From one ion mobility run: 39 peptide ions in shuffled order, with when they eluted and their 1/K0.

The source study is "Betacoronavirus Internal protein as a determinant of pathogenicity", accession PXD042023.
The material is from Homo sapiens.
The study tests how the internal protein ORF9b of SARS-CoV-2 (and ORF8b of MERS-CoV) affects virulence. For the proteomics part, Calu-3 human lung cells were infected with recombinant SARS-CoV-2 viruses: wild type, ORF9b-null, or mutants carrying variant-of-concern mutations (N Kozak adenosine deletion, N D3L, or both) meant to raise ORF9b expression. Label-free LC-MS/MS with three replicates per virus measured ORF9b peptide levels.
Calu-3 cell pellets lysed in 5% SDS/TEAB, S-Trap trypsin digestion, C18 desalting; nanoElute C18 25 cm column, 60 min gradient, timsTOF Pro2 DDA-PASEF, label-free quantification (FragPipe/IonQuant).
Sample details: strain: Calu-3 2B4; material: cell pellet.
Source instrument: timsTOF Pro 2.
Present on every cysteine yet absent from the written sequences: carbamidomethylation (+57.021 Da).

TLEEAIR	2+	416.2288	19.0	0.755
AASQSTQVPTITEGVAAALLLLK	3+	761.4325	57.3	1.038
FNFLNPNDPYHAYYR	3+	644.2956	40.2	0.881
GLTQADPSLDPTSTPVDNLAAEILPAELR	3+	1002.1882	54.4	1.040
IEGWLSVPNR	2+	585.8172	37.1	0.902
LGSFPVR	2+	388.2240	24.3	0.721
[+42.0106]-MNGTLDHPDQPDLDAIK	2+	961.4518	39.6	1.154
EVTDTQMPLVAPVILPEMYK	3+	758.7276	52.6	0.917
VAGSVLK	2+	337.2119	16.8	0.703
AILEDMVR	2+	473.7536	33.2	0.833
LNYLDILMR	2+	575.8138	49.0	0.900
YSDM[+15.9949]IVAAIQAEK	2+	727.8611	35.5	1.090
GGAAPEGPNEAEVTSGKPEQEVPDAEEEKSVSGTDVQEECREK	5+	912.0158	27.5	1.061
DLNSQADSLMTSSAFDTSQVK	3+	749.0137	43.0	0.997
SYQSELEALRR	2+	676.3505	27.7	0.973
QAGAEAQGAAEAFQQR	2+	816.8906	23.3	1.017
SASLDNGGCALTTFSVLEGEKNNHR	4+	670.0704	37.7	0.909
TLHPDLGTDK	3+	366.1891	15.9	0.744
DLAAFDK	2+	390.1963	24.8	0.732
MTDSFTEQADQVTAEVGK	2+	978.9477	37.9	1.135
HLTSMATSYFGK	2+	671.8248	28.1	0.977
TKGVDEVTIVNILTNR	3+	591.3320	43.6	0.816
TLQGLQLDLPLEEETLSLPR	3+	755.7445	52.9	0.997
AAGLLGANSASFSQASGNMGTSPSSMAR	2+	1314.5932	39.0	1.302
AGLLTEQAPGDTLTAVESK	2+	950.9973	39.6	1.154
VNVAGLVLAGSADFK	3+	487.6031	46.5	0.840
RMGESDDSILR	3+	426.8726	19.3	0.748
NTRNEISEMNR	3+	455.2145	12.2	0.748
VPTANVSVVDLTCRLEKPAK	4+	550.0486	37.3	0.819
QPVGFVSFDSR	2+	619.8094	36.2	0.932
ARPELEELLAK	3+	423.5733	33.6	0.747
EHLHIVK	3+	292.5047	9.4	0.677
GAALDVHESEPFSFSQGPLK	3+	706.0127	40.3	0.876
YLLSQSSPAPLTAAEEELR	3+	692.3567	45.0	0.897
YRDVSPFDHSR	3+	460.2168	16.4	0.768
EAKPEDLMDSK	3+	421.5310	16.5	0.748
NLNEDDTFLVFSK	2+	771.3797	43.9	1.042
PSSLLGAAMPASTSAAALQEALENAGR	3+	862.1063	51.5	1.093
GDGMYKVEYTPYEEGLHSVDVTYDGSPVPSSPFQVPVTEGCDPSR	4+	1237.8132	46.9	1.027